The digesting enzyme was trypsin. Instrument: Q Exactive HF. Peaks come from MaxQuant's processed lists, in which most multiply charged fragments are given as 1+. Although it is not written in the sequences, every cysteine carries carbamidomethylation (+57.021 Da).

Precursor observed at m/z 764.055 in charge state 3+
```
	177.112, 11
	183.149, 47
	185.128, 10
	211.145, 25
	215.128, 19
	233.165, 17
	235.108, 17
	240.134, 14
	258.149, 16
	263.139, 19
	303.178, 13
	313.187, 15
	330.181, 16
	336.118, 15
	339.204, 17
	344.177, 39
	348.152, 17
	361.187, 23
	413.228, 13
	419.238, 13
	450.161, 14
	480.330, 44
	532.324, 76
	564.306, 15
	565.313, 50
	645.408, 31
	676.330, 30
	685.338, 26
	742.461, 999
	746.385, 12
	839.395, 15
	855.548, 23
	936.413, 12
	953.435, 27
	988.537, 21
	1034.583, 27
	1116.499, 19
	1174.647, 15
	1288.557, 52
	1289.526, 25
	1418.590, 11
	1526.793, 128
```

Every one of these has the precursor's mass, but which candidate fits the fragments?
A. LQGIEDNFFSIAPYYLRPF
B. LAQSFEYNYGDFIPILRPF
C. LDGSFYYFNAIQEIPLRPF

B fits best. Matched b and y ion counts: 3 for A, 13 for B and 4 for C.

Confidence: 99%
Marked peaks: 183.15 (internal IP-CO), 185.13 (b2), 211.15 (internal IP), 235.11 (internal SF), 258.15 (y4-NH3++), 263.14 (y2), 313.19 (b3), 336.12 (internal YGD), 419.24 (y3), 450.16 (internal NYGD), 480.33 (internal PILR), 532.32 (y4), 645.41 (y5), 676.33 (b6), 742.46 (y6), 839.40 (b7), 855.55 (y7), 936.41 (b8-NH3), 953.44 (b8), 1116.50 (b9), 1288.56 (b11), 1418.59 (b12-NH3)